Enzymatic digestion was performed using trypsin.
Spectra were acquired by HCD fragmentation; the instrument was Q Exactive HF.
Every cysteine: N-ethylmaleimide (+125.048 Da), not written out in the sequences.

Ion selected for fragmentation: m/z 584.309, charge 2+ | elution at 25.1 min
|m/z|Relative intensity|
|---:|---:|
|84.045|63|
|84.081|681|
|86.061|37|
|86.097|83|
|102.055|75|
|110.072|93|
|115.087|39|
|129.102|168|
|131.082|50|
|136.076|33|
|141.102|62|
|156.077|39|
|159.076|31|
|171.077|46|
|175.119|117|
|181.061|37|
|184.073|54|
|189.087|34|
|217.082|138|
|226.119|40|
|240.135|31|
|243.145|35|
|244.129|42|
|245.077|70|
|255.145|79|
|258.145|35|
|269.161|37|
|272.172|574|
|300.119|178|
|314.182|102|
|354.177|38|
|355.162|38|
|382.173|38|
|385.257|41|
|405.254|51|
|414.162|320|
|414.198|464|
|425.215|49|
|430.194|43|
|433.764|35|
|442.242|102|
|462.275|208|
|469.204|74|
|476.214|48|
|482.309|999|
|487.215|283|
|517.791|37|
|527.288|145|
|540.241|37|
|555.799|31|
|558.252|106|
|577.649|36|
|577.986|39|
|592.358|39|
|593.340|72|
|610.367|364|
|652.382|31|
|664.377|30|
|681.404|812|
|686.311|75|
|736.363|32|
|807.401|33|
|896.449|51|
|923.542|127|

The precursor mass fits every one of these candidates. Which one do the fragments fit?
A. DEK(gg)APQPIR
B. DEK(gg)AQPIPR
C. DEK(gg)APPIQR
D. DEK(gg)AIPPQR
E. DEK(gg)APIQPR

Choose B, DEK(gg)AQPIPR. Per candidate, the matched b and y ions number 9 for A, 13 for B, 8 for C, 8 for D and 10 for E.

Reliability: 99%
Assigned peaks: 175.12 is y(1), 272.17 is y(2), 385.26 is y(3), 482.31 is y(4), 610.37 is y(5), 681.40 is y(6), 923.54 is y(7), 462.28 is y(7)++, 245.08 is b(2), 487.22 is b(3), 558.25 is b(4), 686.31 is b(5), 896.45 is b(7), 255.15 is y(2)-NH3, 593.34 is y(5)-NH3, 664.38 is y(6)-NH3, 517.79 is y(8)-H2O++, 469.20 is b(3)-H2O, 540.24 is b(4)-H2O, 217.08 is a(2), 226.12 is int(QP), 314.18 is int(K(gg)A), 442.24 is int(K(gg)AQ), 84.05 is Imm-E-H2O, 86.10 is Imm-L/I, 102.06 is Imm-E